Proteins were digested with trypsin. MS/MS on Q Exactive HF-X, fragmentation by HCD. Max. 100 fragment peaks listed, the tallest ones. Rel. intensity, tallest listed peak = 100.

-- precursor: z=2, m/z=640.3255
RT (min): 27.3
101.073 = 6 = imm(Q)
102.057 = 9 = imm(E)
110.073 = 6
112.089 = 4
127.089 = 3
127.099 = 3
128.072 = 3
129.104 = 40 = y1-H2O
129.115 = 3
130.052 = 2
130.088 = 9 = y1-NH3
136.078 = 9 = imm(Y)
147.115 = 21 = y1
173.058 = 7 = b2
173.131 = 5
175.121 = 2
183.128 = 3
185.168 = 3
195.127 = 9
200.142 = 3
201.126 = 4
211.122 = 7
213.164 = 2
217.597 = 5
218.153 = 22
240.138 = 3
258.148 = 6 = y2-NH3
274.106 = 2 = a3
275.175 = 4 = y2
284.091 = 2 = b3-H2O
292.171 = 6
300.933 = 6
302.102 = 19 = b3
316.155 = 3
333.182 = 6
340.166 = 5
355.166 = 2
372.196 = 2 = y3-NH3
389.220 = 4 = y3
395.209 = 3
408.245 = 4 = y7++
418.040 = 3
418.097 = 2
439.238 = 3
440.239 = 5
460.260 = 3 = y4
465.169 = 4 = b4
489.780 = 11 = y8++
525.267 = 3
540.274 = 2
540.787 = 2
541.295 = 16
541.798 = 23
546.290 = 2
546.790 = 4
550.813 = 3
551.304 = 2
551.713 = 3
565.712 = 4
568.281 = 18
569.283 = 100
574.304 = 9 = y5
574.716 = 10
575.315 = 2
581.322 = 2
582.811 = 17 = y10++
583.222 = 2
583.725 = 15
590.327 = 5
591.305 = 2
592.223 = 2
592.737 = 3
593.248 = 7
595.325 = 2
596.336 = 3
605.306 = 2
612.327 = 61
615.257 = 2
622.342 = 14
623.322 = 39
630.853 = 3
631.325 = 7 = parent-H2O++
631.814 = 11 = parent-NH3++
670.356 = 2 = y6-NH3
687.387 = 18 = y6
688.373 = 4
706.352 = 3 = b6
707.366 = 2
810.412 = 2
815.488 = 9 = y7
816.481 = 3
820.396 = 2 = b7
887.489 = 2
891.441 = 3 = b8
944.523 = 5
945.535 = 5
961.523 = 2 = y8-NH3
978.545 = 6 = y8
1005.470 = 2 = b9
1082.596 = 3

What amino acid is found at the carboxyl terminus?
Lysine, K.

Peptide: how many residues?
A total of 11 residues.

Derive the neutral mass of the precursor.
By the relation M = (m/z − 1.00728) × 2, M is 1278.636 Da.

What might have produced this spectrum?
{"DGEYKLNANQK": "99%"}

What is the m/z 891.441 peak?
The peak at m/z 891.441 belongs to b8, i.e. the first 8 residues (DGEYKLNA), charge 1+.

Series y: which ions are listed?
y1, y2, y3, y4, y5, y6, y7, y8 and y10.